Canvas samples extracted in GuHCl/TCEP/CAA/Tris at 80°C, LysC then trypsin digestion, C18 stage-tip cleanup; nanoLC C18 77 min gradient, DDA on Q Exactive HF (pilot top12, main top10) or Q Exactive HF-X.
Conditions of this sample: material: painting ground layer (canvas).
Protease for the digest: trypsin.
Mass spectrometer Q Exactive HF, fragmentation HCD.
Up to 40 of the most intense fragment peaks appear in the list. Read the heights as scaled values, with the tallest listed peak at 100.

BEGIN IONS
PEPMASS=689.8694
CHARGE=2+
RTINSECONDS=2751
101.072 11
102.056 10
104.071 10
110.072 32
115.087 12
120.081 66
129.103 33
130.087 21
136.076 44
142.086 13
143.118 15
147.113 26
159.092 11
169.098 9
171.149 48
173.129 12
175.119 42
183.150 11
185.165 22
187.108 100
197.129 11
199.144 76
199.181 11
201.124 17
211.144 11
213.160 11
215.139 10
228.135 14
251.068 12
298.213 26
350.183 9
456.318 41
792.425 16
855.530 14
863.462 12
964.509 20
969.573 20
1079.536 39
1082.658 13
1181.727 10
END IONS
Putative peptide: LK(cm)DTAFEDLLR (confidence 70%)
Matched peaks:
102.056  immonium E
120.081  immonium F
175.119  y1
792.425  y6
863.462  y7
964.509  y8
1079.536  y9